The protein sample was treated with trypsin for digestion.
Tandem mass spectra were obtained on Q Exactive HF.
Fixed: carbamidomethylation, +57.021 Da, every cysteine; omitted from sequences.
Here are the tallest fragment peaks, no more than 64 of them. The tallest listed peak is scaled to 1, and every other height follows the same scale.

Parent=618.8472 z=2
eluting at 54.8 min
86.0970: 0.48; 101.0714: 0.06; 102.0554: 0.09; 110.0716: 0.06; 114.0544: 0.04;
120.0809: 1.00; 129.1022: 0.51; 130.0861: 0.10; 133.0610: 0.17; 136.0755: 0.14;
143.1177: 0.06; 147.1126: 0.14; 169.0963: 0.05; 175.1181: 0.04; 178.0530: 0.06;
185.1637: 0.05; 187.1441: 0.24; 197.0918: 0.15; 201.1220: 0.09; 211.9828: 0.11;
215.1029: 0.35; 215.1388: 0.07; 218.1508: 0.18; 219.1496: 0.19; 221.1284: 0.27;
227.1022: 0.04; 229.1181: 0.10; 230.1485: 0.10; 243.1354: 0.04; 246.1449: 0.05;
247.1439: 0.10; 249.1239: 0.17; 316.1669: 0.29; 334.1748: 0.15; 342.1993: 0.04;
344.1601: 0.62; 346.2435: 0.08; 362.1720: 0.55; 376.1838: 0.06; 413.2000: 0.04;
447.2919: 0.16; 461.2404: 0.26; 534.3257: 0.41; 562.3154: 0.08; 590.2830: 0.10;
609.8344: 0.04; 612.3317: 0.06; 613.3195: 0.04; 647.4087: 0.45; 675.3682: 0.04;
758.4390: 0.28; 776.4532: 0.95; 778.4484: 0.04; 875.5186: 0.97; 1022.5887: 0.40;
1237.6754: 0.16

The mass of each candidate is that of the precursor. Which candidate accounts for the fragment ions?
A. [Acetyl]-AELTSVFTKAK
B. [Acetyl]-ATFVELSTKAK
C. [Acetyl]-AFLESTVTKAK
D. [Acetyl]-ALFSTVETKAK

Candidate B. How many b and y ions match? 6 for A, 15 for B, 8 for C and 8 for D.

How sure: 0.99
Peak identities: 86.0970 imm. L/I, 102.0554 imm. E, 114.0544 b1, 120.0809 imm. F, 129.1022 y1-H2O, 130.0861 y1-NH3, 147.1126 y1, 197.0918 b2-H2O, 201.1220 y2-NH3, 215.1029 b2, 215.1388 int(EL-CO), 218.1508 y2, 219.1496 int(FV-CO), 221.1284 int(TF-CO), 229.1181 int(VE), 230.1485 int(TK), 243.1354 int(EL), 247.1439 int(FV), 249.1239 int(TF), 334.1748 a3, 344.1601 b3-H2O, 346.2435 y3, 362.1720 b3, 376.1838 int(FVE), 447.2919 y4, 461.2404 b4, 534.3257 y5, 562.3154 y10++, 590.2830 b5, 609.8344 p-H2O++, 647.4087 y6, 758.4390 y7-H2O, 776.4532 y7, 875.5186 y8, 1022.5887 y9